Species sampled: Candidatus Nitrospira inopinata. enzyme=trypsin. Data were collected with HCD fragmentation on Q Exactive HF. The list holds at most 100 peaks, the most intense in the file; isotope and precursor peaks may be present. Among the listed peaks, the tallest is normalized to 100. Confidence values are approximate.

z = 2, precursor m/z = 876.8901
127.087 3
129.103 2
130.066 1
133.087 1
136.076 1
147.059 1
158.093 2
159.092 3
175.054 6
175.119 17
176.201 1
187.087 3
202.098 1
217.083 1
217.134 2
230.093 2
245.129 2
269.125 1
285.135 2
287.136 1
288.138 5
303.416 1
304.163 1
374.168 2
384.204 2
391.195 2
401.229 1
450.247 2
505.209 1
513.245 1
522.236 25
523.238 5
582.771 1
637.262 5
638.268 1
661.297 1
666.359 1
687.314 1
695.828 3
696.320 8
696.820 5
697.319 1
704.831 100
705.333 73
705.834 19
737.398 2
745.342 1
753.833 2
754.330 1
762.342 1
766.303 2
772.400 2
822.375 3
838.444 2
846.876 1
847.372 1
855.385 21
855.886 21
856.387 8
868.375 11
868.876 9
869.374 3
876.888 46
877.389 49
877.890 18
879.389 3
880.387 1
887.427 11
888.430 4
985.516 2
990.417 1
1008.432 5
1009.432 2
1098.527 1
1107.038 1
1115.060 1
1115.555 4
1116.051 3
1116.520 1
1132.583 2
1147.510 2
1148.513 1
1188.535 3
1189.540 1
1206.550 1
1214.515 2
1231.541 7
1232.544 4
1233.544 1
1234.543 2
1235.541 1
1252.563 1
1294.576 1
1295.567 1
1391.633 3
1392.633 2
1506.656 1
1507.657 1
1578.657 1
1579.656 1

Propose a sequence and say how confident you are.
* [+43.0058]-WDPFRELEDMSER - 90%

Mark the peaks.
158.093 y1-NH3; 159.092 imm. W; 175.119 y1; 202.098 a1; 217.083 SE internal; 217.134 PF-CO internal; 230.093 b1; 245.129 PF internal; 287.136 y2-NH3; 304.163 y2; 374.168 y3-NH3; 391.195 y3; 401.229 PFR internal; 505.209 y4-NH3; 522.236 y4; 523.238 y4 13C; 582.771 y9²⁺; 637.262 y5; 638.268 y5 13C; 695.828 y11-H2O²⁺; 696.320 y11-NH3²⁺; 696.820 y11-NH3²⁺ 13C; 697.319 y11-NH3²⁺ 13C2; 704.831 y11²⁺; 705.333 y11²⁺ 13C; 705.834 y11²⁺ 13C2; 745.342 b5; 753.833 y12-NH3²⁺; 754.330 y12-NH3²⁺ 13C; 762.342 y12²⁺; 766.303 y6; 772.400 PFRELE internal; 868.375 prec-NH3²⁺; 868.876 prec-NH3²⁺ 13C; 869.374 prec-NH3²⁺ 13C2; 876.888 prec²⁺; 877.389 prec²⁺ 13C; 877.890 prec²⁺ 13C2; 879.389 y7; 880.387 y7 13C; 990.417 y8-H2O; 1008.432 y8; 1009.432 y8 13C; 1116.520 b8; 1147.510 y9-NH3; 1148.513 y9-NH3 13C; 1214.515 b9-NH3; 1231.541 b9; 1232.544 b9 13C; 1233.544 b9 13C2; 1294.576 y10-NH3; 1391.633 y11-NH3; 1392.633 y11-NH3 13C; 1506.656 y12-NH3; 1507.657 y12-NH3 13C; 1578.657 b12; 1579.656 b12 13C